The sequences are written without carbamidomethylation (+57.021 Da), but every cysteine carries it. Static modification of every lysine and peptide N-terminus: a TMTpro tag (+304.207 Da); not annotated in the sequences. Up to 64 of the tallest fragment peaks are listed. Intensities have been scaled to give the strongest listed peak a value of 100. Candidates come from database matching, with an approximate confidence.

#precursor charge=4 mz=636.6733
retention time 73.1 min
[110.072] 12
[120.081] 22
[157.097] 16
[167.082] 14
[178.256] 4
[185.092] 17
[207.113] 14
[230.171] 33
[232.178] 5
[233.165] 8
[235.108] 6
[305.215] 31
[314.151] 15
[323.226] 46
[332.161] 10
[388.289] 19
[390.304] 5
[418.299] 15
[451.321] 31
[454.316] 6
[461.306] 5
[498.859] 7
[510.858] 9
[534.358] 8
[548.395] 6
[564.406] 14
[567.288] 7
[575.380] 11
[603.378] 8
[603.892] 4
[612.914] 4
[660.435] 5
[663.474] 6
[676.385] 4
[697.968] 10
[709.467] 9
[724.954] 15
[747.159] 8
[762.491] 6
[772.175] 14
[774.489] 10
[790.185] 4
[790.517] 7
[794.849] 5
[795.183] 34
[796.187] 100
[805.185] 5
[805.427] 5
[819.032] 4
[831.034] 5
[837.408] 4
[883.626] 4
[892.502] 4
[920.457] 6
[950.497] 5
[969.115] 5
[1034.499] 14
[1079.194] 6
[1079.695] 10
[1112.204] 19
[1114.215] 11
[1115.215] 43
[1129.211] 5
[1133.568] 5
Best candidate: IGKIEGLEVLKK
Confidence: very high
Also possible: none in contention
Molecular formula: C93[13C]28H211N19[15N]8O29
Precursor mass error: +2.9 ppm
Intensity explained: 24%
Source protein: Protein phosphatase 1 regulatory subunit 7 (Ppp1r7, Q3UM45)
Location: 89-100
Peak assignments: 451.32 (y(1)), 883.63 (y(2)), 498.86 (y(3)^2), 548.40 (y(4)^2), 612.91 (y(5)^2), 697.97 (y(7)^2), 762.49 (y(8)^2), 819.03 (y(9)^2), 709.47 (y(11)^3), 418.30 (b(1)), 454.32 (b(3)^2), 510.86 (b(4)^2), 575.38 (b(5)^2), 603.89 (b(6)^2), 660.44 (b(7)^2), 724.95 (b(8)^2), 774.49 (b(9)^2), 831.03 (b(10)^2), 390.30 (a(1)), 305.22 (cleaved tag)

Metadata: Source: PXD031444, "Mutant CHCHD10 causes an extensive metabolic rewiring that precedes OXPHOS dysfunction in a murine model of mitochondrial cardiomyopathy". Sample from Mus musculus. Conditions of this sample: material: heart. The protease used was trypsin. The instrument was Orbitrap Fusion Lumos, and the fragmentation method was HCD.